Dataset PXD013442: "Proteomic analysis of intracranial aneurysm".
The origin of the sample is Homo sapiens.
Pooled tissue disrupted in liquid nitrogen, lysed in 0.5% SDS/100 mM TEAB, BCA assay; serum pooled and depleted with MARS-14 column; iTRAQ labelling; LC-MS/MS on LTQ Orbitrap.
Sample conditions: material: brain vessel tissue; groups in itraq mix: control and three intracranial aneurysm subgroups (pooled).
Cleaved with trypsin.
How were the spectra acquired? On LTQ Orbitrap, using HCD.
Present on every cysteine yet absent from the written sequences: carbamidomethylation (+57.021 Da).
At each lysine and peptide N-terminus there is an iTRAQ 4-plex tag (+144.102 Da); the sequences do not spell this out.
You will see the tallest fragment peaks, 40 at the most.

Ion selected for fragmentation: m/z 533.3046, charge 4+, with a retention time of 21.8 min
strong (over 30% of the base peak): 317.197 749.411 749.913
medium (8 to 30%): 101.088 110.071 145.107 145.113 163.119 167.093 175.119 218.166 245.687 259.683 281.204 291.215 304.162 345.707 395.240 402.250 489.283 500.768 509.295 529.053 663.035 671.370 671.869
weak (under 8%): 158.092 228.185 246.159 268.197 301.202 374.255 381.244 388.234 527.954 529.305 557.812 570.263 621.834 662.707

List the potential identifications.
TKDGVVEITGKHEER
Probability correct: 99%

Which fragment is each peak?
{"175.119": "y1", "304.162": "y2", "570.263": "y4", "500.768": "y7 2+", "621.834": "y9 2+", "671.370": "y10 2+", "749.411": "y12 2+", "246.159": "b1", "259.683": "b2 2+", "317.197": "b3 2+", "345.707": "b4 2+", "395.240": "b5 2+", "509.295": "b7 2+", "158.092": "y1-NH3", "218.166": "a1", "529.053": "p-NH3 4+", "388.234": "internal KD", "110.071": "immonium H", "529.305": "p-NH3 4+ 13C", "671.869": "y10 2+ 13C", "749.913": "y12 2+ 13C"}